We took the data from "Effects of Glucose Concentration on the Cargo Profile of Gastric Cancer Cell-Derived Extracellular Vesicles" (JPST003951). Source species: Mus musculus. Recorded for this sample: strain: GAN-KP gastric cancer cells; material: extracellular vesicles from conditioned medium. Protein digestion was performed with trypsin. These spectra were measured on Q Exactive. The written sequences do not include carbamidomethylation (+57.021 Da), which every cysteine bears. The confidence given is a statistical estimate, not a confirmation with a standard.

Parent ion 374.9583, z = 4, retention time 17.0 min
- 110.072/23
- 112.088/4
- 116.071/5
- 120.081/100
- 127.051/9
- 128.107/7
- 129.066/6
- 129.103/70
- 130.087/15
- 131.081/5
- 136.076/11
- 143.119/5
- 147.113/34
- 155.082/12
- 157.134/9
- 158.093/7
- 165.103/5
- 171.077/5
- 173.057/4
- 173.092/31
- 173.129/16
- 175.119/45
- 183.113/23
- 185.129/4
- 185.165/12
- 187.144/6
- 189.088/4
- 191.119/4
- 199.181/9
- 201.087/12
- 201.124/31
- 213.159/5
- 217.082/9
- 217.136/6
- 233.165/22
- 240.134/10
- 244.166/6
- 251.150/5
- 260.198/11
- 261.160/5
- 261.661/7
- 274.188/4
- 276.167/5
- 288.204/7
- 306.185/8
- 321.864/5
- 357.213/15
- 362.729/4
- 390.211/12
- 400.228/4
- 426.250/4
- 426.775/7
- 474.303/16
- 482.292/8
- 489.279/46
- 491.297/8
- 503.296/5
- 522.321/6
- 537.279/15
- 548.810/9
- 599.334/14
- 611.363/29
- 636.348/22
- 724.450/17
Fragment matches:
175.119  y1 +R
274.188  y2 +V
474.303  y4 +VT
611.363  y5 +H
306.185  y5++
724.450  y6 +L
362.729  y6++
426.775  y7++ +K
491.297  y8++ +E
548.810  y9++ +D
599.334  y10++ +T
201.087  b2 +AE
158.093  y1-NH3
482.292  y8-H2O++
173.092  a2
110.072  H immonium
112.088  R-NH3 immonium
Candidates: {"AEVTDEKLHVTVR": "99%"}
PTMs: none
Precursor error: +3.1 ppm
Intensity explained: 28%
Cleavages seen: 10 of 12
Precursor neutral mass: 1495.804 Da
Order not fixed by the main ion series: A1-E2, V10-T11